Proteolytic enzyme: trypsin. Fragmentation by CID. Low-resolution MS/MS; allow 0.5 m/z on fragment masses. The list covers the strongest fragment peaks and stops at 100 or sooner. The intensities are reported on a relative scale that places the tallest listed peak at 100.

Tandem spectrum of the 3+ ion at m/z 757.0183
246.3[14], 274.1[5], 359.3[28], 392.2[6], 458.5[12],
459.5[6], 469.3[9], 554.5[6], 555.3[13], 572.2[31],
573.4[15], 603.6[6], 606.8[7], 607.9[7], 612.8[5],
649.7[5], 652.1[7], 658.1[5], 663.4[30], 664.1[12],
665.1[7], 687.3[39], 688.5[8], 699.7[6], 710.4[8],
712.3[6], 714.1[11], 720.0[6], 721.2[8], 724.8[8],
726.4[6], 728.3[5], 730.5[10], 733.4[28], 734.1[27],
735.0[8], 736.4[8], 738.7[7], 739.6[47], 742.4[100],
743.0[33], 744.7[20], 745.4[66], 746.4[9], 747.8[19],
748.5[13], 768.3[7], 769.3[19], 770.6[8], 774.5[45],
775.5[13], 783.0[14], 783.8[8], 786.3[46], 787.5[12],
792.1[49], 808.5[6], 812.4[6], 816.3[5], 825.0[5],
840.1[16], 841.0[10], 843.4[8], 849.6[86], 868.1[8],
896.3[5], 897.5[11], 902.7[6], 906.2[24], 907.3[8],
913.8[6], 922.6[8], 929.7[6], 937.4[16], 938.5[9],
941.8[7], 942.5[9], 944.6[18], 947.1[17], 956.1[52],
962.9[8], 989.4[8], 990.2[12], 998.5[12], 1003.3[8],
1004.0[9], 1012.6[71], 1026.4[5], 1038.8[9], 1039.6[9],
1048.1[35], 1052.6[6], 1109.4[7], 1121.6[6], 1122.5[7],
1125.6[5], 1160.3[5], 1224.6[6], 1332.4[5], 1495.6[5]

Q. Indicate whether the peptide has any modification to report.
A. No, nothing to report.

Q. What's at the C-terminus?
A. Residue: arginine (R).

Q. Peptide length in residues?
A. Residues: 21.

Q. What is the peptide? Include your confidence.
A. SWANLDVGTTDGDYSNDVIAR
Confidence: 99%

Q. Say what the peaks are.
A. y2 246.3, b2 274.1, y3 359.3, y4 458.5, y8++ 469.3, b5 572.2, y11++ 612.8, y12++ 663.4, y6 or b6 687.3, y13++ 714.1, y14-H2O++ 733.4, b14-H2O++ 739.6, y14++ 742.4, b14++ 748.5, b7-H2O 768.3, b7-NH3 769.3, y7 774.5, y7 13C 775.5, b15-H2O++ or y15-H2O++ 783.0, b7 786.3, b7 13C 787.5, y15++ or b15++ 792.1, b8 843.4, y16++ 849.6, y17++ or b17++ 906.2, y8 937.4, y8 13C 938.5, b9 944.6, b18-H2O++ 947.1, b18++ 956.1, y18++ 962.9, y19++ 998.5, b19++ 1012.6, b20++ 1048.1, y9 1052.6, y10 1109.4, y11 1224.6, b14 1495.6

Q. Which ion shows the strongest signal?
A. At m/z 742.4 the ion is y14++, which denotes the last 14 residues (GTTDGDYSNDVIAR), charge 2+.

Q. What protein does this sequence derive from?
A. Peptidoglycan recognition protein (CGI_10009905, K1RK66), residues 459 to 479; the same sequence is also encoded elsewhere (other genes: 4).